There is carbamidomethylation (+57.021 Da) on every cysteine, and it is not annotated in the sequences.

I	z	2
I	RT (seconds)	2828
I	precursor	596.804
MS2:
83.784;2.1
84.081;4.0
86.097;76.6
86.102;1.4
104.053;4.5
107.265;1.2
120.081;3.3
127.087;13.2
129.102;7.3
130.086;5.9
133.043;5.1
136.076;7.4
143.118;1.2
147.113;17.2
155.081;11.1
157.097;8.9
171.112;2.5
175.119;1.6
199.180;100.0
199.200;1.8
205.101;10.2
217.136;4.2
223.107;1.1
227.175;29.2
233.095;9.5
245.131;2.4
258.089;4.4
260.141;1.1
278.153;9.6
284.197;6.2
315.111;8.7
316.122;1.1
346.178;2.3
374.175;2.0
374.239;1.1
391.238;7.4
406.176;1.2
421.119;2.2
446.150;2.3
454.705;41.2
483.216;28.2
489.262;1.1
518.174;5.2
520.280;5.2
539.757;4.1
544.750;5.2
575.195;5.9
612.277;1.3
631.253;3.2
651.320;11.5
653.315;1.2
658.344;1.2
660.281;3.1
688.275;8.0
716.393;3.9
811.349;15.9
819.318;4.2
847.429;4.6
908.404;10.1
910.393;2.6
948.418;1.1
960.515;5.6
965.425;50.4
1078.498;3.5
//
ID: LLGPCMEIMK as its M+1 isotope
Probability: 90%
Mods: only the fixed ones | Molecular formula: C51H90N12O14S3 | Bond coverage: 9 of 9 | Measured neutral mass: 1191.593 Da (M+1 peak) | Residues whose order the peaks leave open: none
What each peak is: {"a2": 199.18, "L/I immonium": 86.10, "y8": 965.43, "y7 2+": 454.71, "b2": 227.18, "y8 2+": 483.22, "y1": 147.11, "y6": 811.35, "internal-GP-CO": 127.09, "y5": 651.32, "internal-GP": 155.08, "y7": 908.40, "y2": 278.15, "internal-GPC": 315.11, "y3": 391.24, "y1-H2O": 129.10, "b3": 284.20, "y1-NH3": 130.09, "internal-PCME": 518.17, "y4": 520.28, "C(cam) immonium": 133.04, "M immonium": 104.05, "internal-PC": 258.09, "internal-IM-CO": 217.14, "y9 2+": 539.76, "K-NH3 immonium": 84.08, "internal-PCMEI": 631.25, "internal-LG": 171.11, "internal-IM": 245.13, "internal-GPCM": 446.15, "internal-CME": 421.12, "internal-MEI": 374.18, "y6 2+": 406.18, "internal-LG-CO": 143.12, "y2-H2O": 260.14}
Probably co-isolated: TMLMNIDNLK/2 at m/z 596.81, with b2 233.10, b3 346.18, y3 374.24, y6 716.39, y7 847.43, y8 960.52

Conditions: Sample: Psylliodes chrysocephalus. Recorded for this sample: material: whole body, adult females (pool of 4). The digest was prepared with trypsin. The fragmentation method was HCD, and the measurements were made on Q Exactive.